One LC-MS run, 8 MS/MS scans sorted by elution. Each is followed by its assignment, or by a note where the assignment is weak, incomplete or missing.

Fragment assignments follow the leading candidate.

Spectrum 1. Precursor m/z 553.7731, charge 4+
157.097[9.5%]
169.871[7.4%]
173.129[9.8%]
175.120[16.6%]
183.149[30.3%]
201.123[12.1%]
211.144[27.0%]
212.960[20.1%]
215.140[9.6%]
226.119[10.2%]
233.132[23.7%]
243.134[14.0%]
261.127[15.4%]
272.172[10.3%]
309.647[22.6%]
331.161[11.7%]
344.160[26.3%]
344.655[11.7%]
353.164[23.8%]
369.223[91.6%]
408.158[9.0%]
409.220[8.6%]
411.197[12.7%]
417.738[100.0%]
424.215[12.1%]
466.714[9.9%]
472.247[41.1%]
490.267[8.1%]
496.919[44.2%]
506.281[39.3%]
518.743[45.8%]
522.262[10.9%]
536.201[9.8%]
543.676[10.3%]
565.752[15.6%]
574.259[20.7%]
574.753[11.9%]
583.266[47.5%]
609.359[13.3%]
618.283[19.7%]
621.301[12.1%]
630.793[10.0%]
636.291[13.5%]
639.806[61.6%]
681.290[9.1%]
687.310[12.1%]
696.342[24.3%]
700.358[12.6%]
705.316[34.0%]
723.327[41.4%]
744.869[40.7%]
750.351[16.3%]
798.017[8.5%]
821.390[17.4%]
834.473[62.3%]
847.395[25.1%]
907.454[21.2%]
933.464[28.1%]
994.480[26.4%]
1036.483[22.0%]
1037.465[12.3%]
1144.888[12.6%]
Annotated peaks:
369.22 → y3
639.81 → y11++
583.27 → y10++
518.74 → y9++
496.92 → y13+++
723.33 → b6
744.87 → y13++
506.28 → y4
705.32 → b6-H2O
183.15 → internal PL-CO
933.46 → b8
211.14 → internal PL
696.34 → y12++
353.16 → b6-H2O++
309.65 → b5-H2O++
1036.48 → y9
574.26 → y10-H2O++
618.28 → b5-H2O
821.39 → y7
175.12 → y1
750.35 → y6
243.13 → internal LE
636.29 → b5
411.20 → y7++
621.30 → y5
574.75 → y10-NH3++
272.17 → y2
226.12 → b2-H2O
630.79 → y11-H2O++
466.71 → y8-NH3++
215.14 → internal LE-CO
Top hit: KDYQTSPLLESQAEDHPPR at M+1 (confidence 0.99)
Modified residues: none; Molecular formula: C95H147N27O34; Share of listed intensity explained: 58%; Backbone bonds with an ion: 13 of 18; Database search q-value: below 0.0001; Taxon: Bos taurus

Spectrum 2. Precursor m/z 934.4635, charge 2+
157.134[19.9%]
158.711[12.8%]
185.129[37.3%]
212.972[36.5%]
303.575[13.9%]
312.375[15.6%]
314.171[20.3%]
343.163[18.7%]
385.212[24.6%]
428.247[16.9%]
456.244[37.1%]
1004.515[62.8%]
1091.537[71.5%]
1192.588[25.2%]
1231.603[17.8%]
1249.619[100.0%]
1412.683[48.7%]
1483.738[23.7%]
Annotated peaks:
1249.62 → y13
1091.54 → y11
1004.52 → y10
1412.68 → y14
185.13 → b2
456.24 → b5
1192.59 → y12
385.21 → b4
1483.74 → y15
314.17 → b3
157.13 → a2
343.16 → internal SAPS
1231.60 → y13-H2O
428.25 → a5
Top hit: ALQ(+0.98)AAYGTSAPSMTSAALR (confidence 0.90)
Modified residues: deamidation on Q3; Molecular formula: C79H130N22O28S; Share of listed intensity explained: 87%; Backbone bonds with an ion: 8 of 18; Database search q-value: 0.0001; Taxon: Bos taurus

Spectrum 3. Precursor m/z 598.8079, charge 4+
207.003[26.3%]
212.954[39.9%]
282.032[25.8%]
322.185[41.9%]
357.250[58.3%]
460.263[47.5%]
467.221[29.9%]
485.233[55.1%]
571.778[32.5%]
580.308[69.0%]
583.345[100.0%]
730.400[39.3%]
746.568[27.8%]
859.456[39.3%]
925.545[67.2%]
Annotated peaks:
583.35 → y5
357.25 → y3
859.46 → y7
Top hit: NALKQETEVELYNEFPEPIK at M+1 (confidence 0.90)
Modified residues: none; Molecular formula: C108H167N25O36; Share of listed intensity explained: 28%; Backbone bonds with an ion: 3 of 19; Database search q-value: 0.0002; Taxon: Bos taurus

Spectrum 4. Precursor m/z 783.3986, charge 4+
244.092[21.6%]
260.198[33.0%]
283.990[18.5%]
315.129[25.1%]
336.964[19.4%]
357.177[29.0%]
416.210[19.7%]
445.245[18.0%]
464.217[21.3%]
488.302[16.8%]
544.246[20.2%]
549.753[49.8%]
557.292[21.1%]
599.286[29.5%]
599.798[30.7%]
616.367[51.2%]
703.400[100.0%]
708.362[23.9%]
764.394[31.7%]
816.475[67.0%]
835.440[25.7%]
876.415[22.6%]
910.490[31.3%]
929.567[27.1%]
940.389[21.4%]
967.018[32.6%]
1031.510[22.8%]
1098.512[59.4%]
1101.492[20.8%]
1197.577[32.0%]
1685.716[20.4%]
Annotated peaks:
703.40 → y7
816.48 → y8
1098.51 → b10
616.37 → y6
549.75 → b10++
260.20 → y2
967.02 → y18++
1197.58 → b11
599.29 → b11++
357.18 → internal GADI
929.57 → y9
244.09 → internal GAD
464.22 → b8++
488.30 → y4
Top hit: FPEHTIMAGNVVTGEM(+15.99)VEELILSGADIIK at M+1 (confidence 0.90)
Modified residues: oxidation on M16; Molecular formula: C138H225N33O45S2; Share of listed intensity explained: 59%; Backbone bonds with an ion: 9 of 28; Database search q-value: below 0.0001

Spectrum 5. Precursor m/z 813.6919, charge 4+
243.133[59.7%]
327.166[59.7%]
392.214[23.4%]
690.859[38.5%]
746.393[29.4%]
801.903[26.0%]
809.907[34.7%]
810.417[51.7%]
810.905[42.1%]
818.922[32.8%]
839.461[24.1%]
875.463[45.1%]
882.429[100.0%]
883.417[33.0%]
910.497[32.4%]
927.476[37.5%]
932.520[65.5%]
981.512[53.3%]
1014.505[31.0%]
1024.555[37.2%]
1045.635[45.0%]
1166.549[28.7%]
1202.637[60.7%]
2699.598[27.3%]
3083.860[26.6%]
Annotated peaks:
243.13 → b2
810.42 → y14-NH3++
875.46 → y15++
690.86 → y12++
927.48 → b9
1024.56 → y9
809.91 → y14-H2O++
818.92 → y14++
910.50 → y8
839.46 → y7
Top hit: LELAQSGLDLFTVLLQQNELNAEHTALLR at M+2 (confidence 0.90)
Modified residues: none; Molecular formula: C144H237N39O46; Share of listed intensity explained: 38%; Backbone bonds with an ion: 8 of 28; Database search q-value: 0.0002; Taxon: Bos taurus

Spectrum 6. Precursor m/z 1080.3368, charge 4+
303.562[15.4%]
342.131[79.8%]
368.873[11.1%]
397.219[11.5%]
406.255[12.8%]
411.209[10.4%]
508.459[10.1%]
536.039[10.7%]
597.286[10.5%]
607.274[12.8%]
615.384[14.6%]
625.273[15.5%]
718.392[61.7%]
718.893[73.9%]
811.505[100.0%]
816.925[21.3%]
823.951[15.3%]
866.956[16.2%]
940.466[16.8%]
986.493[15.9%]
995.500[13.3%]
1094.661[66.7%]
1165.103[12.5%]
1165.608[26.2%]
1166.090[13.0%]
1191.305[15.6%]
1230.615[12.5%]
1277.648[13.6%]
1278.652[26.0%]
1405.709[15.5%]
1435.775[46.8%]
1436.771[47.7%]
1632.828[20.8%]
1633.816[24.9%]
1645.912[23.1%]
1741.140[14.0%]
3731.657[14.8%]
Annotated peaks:
811.51 → y8
342.13 → internal PED
718.89 → y14++ 13C
1094.66 → y11
718.39 → y14++
1436.77 → y14 13C
1435.78 → y14
1165.61 → b20++ 13C
1278.65 → b11 13C
1645.91 → y16
816.93 → b14++
1632.83 → b14
986.49 → b17-NH3++
1405.71 → b12
615.38 → y6
1277.65 → b11
406.26 → y8++
1165.10 → b20++
Top hit: VNLSQDLEHQLQNIVQELNLEIVPIPEDPSVPVALNLGK at M+3 (confidence 0.40); else VNLSQDLEHQLQN(+0.98)IVQELNLEIVPIPEDPSVPVALNLGK at M+2 (confidence 0.10); else another sequence or form (confidence 0.50)

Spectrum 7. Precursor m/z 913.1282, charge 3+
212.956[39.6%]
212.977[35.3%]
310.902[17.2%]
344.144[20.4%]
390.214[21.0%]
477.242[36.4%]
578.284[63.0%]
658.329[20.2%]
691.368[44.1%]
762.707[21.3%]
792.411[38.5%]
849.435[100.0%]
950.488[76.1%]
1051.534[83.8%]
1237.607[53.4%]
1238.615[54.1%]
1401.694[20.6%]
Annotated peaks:
849.44 → y8
1051.53 → y10
950.49 → y9
578.28 → y5
1238.62 → y11 13C
1237.61 → y11
691.37 → y6
792.41 → y7
477.24 → y4
390.21 → y3
344.14 → internal LDD
Top hit: FSLDDLLTGIM(+15.99)LYWTTGTITSSQR at M+2 (confidence 0.90)
Modified residues: oxidation on M11; Molecular formula: C122H191N29O40S; Share of listed intensity explained: 79%; Backbone bonds with an ion: 9 of 23; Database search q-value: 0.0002; Taxon: Bos taurus

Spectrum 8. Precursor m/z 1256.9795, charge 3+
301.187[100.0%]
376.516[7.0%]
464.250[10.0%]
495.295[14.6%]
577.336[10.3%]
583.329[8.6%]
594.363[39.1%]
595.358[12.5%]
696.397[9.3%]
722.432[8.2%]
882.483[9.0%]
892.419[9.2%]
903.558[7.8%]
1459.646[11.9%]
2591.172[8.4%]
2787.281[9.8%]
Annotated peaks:
301.19 → y3
594.36 → b6
495.30 → b5
1459.65 → y12
577.34 → b6-NH3
464.25 → y4
903.56 → b9
Top hit: NPLGLVPVLETSLGQLIYESAITC(+71.04)EYLDEAYPGK at M+2 (confidence 0.60); else another sequence or form (confidence 0.40)

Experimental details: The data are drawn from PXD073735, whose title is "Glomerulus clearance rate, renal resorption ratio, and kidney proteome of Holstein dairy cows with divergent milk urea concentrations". The sample under study is from Bos taurus. Proteins were digested with trypsin. The mass spectrometer was Q Exactive HF.